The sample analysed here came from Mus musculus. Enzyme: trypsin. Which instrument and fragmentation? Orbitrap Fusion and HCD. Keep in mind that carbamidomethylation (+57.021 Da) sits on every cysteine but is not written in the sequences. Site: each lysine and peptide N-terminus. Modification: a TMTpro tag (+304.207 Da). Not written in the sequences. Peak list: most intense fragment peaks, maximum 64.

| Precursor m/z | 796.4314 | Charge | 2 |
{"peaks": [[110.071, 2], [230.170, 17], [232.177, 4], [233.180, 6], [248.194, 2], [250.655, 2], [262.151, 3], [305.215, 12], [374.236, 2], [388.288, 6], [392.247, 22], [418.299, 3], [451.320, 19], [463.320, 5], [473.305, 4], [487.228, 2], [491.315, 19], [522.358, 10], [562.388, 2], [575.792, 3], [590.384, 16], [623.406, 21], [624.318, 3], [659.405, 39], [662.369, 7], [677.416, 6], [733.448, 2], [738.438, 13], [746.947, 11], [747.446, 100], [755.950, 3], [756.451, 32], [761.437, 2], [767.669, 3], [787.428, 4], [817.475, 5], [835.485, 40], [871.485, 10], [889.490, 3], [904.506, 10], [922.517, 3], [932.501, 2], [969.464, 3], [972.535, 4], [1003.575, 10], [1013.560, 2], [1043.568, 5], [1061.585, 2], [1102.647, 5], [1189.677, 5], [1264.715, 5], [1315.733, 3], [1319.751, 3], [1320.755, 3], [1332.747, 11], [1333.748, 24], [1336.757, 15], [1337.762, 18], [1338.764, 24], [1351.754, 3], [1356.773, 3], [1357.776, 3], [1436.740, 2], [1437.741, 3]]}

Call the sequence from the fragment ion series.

The precursor at m/z 796.4314 with charge 2+ has a neutral mass of 1590.848 Da.

Start at 19.018 (water plus a proton) and follow the y series from the C-terminus:
y1 451.320: +432.302 = K(+304.21)
y2 522.358: +71.038 = A
y3 623.406: +101.048 = T
y4 738.438: +115.032 = D
y5 835.485: +97.047 = P
What is left from the last y ion to MH+: 756.37 = a gap (residues unknown)

With a proton (1.007) as the starting point, the b ladder from the N-terminus reads:
b1 392.247: +391.240 = S with the terminal +304.21
b2 491.315: +99.068 = V
b3 590.384: +99.069 = V
b? 969.464: +379.080 = a gap (residues unknown)
Last b ion to MH+ minus water: 604.38 = a gap (residues unknown)

Across the two ladders, b 590.384 to the complement of y 835.485: 166.99 = S(+79.97)

With a calculated mass of 1590.852 Da, SVVS[Phospho]PDTAK is the matched peptide.

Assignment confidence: 99%
Fragment annotation: 451.320 y1+, 522.358 y2+, 623.406 y3+, 738.438 y4+, 835.485 y5+, 392.247 b1+, 491.315 b2+, 590.384 b3+, 969.464 b6+, 817.475 y5-H2O+, 904.506 y6-H3PO4+, 1003.575 y7-H3PO4+, 1102.647 y8-H3PO4+, 473.305 b2-H2O+, 659.405 b4-H3PO4+, 756.451 b5-H3PO4+, 871.485 b6-H3PO4+, 972.535 b7-H3PO4+, 1043.568 b8-H3PO4+, 463.320 a2+, 562.388 a3+, 747.446 p-H3PO4++, 787.428 p-H2O++, 305.215 intact tag